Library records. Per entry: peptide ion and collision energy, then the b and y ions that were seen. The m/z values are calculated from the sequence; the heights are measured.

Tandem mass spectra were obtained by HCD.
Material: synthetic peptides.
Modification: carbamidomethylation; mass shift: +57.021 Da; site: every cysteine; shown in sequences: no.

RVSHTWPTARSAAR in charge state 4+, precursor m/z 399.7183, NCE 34
175.119 15 y1
240.638 12 b4 2+
246.156 1 y2
256.177 2 b2
277.159 6 y8 3+
291.161 7 b5 2+
316.185 2 y6 2+
317.193 2 y3
339.186 2 y9 3+
343.209 13 b3
366.709 9 y7 2+
404.225 6 y4
415.236 100 y8 2+
480.268 15 b4
508.275 18 y9 2+
558.799 13 y10 2+
581.315 6 b5

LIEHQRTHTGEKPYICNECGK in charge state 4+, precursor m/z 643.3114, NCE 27
227.175 18 b2
570.744 18 y9 2+
693.323 18 y17 3+
715.879 9 b12 2+
739.009 36 y18 3+
767.281 27 y6
778.348 9 y13 2+
782.023 100 y19 3+

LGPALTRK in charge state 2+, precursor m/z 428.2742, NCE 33
147.113 7 y1
171.113 8 b2
268.166 3 b3
294.695 3 y5 2+
303.214 1 y2
339.203 3 b4
343.221 100 y6 2+
371.732 53 y7 2+
404.262 22 y3
517.346 53 y4
588.383 78 y5
685.436 27 y6
742.457 46 y7

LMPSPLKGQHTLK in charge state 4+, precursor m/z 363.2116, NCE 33
147.113 76 y1
245.132 17 b2
249.655 4 y4 2+
260.197 30 y2
341.210 16 y9 3+
342.195 6 y6 2+
361.245 24 y3
402.572 5 y11 3+
406.243 35 y7 2+
462.785 20 y8 2+
498.303 25 y4
511.311 75 y9 2+
554.827 42 y10 2+
603.354 4 y11 2+
626.362 14 y5
639.353 2 b6
683.383 100 y6
811.478 81 y7
924.562 30 y8
1021.615 6 y9

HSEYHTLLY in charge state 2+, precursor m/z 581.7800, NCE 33
182.081 13 y1
225.098 8 b2
259.106 1 b4 2+
295.165 16 y2
327.635 45 b5 2+
354.141 5 b3
378.159 100 b6 2+
434.701 31 b7 2+
491.243 8 b8 2+
517.204 16 b4
646.356 1 y5
654.263 14 b5
755.311 11 b6
868.395 6 b7
981.479 1 b8
1025.494 2 y8